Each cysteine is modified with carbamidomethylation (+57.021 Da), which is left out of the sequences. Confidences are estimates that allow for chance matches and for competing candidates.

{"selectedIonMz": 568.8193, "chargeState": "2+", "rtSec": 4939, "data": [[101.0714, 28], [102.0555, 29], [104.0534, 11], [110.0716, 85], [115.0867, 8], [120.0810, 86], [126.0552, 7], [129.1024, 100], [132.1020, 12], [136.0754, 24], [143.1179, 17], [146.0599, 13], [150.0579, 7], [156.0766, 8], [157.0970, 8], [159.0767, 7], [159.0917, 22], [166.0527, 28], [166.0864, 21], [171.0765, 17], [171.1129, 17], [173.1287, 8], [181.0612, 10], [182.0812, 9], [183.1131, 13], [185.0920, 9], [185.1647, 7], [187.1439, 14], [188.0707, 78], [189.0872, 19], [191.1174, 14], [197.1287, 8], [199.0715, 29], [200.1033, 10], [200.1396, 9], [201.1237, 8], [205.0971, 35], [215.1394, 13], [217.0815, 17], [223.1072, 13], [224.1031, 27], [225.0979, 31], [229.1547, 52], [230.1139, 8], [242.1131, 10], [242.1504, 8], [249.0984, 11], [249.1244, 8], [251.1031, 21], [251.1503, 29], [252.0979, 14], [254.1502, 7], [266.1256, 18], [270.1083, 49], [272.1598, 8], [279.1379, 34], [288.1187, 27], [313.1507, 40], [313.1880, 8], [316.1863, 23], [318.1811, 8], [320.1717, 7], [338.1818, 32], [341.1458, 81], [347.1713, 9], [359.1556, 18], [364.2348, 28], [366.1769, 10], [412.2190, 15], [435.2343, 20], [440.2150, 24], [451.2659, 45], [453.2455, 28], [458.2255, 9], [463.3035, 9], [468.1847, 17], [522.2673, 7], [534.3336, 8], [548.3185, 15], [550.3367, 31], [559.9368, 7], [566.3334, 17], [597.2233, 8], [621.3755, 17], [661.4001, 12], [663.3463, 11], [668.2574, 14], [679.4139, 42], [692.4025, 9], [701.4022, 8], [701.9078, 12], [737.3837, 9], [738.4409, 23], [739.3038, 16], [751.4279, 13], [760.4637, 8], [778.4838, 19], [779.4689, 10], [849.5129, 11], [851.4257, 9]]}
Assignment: ESAAVILHSPL (secure)
PTMs: none; Theoretical neutral mass: 1135.6237 Da; Intensity explained: 39%; Bonds covered: 9 of 10; From protein: Alpha/beta hydrolase domain-containing protein 17B (ABHD17B, Q5VST6); Organism: Homo sapiens; Observed mass: 1135.624 Da; Order not fixed by the main ion series: E1-S2
Peak labels:
  102.0555 a1
  110.0716 imm H
  132.1020 y1
  189.0872 a2
  199.0715 b2-H2O
  217.0815 b2
  229.1547 y2
  230.1139 internal-SAA
  242.1504 internal-AAV
  270.1083 b3-H2O
  288.1187 b3
  316.1863 y3
  320.1717 internal-LHS-H2O
  338.1818 internal-LHS
  341.1458 b4-H2O
  359.1556 b4
  364.2348 internal-ILH
  435.2343 y4-H2O
  440.2150 b5-H2O
  451.2659 internal-ILHS
  453.2455 y4
  458.2255 b5
  463.3035 internal-VILH
  548.3185 y5-H2O
  566.3334 y5
  661.4001 y6-H2O
  679.4139 y6
  778.4838 y7
  849.5129 y8

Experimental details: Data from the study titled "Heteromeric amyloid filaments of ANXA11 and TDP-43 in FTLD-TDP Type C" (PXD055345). The sample derives from Homo sapiens. Recorded for this sample: material: prefrontal cortex, sarkosyl-insoluble filament extract; clinical group: FTLD-TDP type C; extract: sarkosyl-insoluble, chymotrypsin digest; fraction: 3. Proteins were subjected to digestion with chymotrypsin. Precursors were fragmented using HCD; instrument: Q Exactive Plus.